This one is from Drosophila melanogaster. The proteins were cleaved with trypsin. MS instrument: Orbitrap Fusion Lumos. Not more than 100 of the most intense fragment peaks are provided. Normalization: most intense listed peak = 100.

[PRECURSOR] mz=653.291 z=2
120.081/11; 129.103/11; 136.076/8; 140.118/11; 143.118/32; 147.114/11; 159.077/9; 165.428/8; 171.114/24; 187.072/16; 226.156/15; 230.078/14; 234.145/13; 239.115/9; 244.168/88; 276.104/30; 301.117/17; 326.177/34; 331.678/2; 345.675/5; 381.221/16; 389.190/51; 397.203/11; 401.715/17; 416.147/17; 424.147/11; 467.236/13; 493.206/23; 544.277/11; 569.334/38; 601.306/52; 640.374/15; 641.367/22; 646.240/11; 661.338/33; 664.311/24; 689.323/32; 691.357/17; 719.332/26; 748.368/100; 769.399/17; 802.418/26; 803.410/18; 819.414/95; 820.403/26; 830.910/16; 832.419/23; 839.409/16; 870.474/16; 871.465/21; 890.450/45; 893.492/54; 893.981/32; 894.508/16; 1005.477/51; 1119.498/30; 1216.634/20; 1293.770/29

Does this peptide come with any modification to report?
The answer is no.

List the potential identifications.
ADNDAAFGYFSK
Reliability: 0.99
Alternative assignments: none close

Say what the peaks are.
ion	m/z
immonium F	120.081
y1-H2O	129.103
immonium Y	136.076
y1	147.114
a2	159.077
b2	187.072
y2	234.145
b3	301.117
y3	381.221
b4	416.147
y4	544.277
y5	601.306
y6	748.368
y7	819.414
y8	890.450
y9	1005.477
y10	1119.498

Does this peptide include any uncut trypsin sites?
No missed cleavages.

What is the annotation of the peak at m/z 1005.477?
The identity of the m/z 1005.477 peak is y9: the last 9 residues (DAAFGYFSK), charge 1+.

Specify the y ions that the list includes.
y1, y2, y3, y4, y5, y6, y7, y8, y9 and y10.

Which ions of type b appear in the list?
b2, b3 and b4.